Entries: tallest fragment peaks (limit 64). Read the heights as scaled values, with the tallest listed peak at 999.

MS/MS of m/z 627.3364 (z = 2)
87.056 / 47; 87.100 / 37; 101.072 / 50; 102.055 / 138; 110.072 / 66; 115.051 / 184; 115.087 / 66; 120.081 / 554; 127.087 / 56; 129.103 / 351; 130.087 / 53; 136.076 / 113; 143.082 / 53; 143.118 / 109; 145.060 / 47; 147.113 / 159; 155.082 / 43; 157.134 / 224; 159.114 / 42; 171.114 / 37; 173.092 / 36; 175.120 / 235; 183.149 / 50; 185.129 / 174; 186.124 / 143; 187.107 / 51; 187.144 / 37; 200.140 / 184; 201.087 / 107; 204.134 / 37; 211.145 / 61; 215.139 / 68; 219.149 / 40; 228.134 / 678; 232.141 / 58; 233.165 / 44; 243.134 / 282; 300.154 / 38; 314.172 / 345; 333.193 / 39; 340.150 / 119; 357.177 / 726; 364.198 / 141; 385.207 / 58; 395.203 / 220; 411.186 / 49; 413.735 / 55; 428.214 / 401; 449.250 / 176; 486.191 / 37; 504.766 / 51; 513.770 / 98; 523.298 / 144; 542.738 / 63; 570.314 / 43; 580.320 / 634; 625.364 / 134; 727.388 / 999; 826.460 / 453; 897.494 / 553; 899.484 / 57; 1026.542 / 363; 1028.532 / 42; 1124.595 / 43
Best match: (carb)-ALEAVFGKYGR - 99%
Mods: carbamylation on the N-terminus
Calculated mass: 1252.6564 Da
Precursor error: +1.5 ppm
Intensity explained: 78%
Cleavages seen: 10 of 10
Protein match: RNA-binding motif protein, X chromosome (RBMX, P38159)
Peak identities: 727.388 (y(6)+), 357.177 (b(3)+), 228.134 (b(2)+), 580.320 (y(5)+), 120.081 (F immonium), 897.494 (y(8)+), 826.460 (y(7)+), 428.214 (b(4)+), 1026.542 (y(9)+), 314.172 (internal LEA), 243.134 (internal LE), 175.120 (y(1)+), 395.203 (y(3)+), 200.140 (a(2)+), 115.051 (b(1)+), 449.250 (y(8)++), 523.298 (y(4)+), 186.124 (internal GK), 364.198 (y(6)++), 102.055 (E immonium), 136.076 (Y immonium), 143.118 (internal AV-CO), 201.087 (internal EA), 513.770 (y(9)++), 215.139 (internal LE-CO), 232.141 (y(2)+), 413.735 (y(7)++), 504.766 (y(9)-H2O++), 87.056 (a(1)+), 570.314 (y(10)++), 333.193 (internal FGK), 300.154 (internal EAV), 171.114 (internal AV), 173.092 (internal EA-CO)

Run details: Source species: Homo sapiens. Recorded for this sample: material: lung tissue; clinical group: lung squamous cell carcinoma tumor; method: label-free LC-MS/MS, Q Exactive, basic reversed-phase fractionation; fraction: bRPLC fraction 01. Proteins were digested with trypsin. Fragmentation: HCD.